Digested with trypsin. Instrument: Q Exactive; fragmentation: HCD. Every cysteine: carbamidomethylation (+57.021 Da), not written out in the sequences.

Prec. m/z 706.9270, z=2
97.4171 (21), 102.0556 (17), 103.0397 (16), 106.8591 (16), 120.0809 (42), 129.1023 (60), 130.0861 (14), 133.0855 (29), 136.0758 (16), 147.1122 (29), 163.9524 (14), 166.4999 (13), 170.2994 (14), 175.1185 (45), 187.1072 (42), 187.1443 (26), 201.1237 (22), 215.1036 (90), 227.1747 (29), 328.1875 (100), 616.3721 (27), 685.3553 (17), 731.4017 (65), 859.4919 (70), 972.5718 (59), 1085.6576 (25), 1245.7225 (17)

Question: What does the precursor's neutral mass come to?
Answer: Applying (m/z − 1.00728) × 2 yields 1411.839 Da.

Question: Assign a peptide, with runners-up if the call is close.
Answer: DVLLLKDVLQTR
Certainty: confident

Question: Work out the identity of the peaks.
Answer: y1 = 175.12, a2 = 187.11, b2 = 215.10, internal LL = 227.17, b3 = 328.19, y5 = 616.37, y6 = 731.40, y7 = 859.49, y8 = 972.57, y9 = 1085.66